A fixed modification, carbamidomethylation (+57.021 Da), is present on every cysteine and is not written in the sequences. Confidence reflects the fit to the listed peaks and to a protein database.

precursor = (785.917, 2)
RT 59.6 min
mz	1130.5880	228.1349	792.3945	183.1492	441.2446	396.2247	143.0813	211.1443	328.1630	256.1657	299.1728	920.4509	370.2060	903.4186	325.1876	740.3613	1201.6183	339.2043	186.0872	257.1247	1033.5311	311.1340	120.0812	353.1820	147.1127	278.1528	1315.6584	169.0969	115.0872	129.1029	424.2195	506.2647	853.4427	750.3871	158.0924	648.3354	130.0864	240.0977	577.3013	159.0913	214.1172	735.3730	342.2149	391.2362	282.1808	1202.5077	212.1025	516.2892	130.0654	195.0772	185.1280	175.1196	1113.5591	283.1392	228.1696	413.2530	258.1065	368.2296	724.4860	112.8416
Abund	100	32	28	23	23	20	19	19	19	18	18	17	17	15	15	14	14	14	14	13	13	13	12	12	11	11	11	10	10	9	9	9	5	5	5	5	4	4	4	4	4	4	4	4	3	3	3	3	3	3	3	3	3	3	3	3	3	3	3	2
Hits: {"AALNAPIQGSAADIMK": "very strong"}
Modifications: none; Theoretical neutral mass: 1569.8185 Da; Cleavages seen: 15 of 15; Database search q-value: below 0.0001; Observed mass: 1569.819 Da; Residues the ladder does not order: none
Peak assignments:
a2	115.0872
y1-18	129.1029
y1-17	130.0864
b2	143.0813
y1	147.1127
internal NA-28	158.0924
internal AP	169.0969
internal PI-28	183.1492
internal AL	185.1280
internal NA	186.0872
internal PI	211.1443
internal LN	228.1349
a3	228.1696
b3	256.1657
internal AAD	258.1065
y2	278.1528
internal API	282.1808
internal NAP	283.1392
internal ALN	299.1728
internal PIQ	339.2043
a4	342.2149
b4-17	353.1820
b4	370.2060
y3	391.2362
internal LNAP	396.2247
a5	413.2530
b5-17	424.2195
b5	441.2446
y4	506.2647
y5	577.3013
y6	648.3354
y7	735.3730
y15^2+	750.3871
y8	792.3945
y9-17	903.4186
y9	920.4509
y10	1033.5311
y11-17	1113.5591
y11	1130.5880
y12	1201.6183
y13	1315.6584

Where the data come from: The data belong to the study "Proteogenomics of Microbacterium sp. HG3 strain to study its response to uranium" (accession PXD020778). Sample organism: Microbacterium sp. Conditions of this sample: strain: HG3. Protein digestion was performed with trypsin. Measurements were performed with Q Exactive HF as the instrument.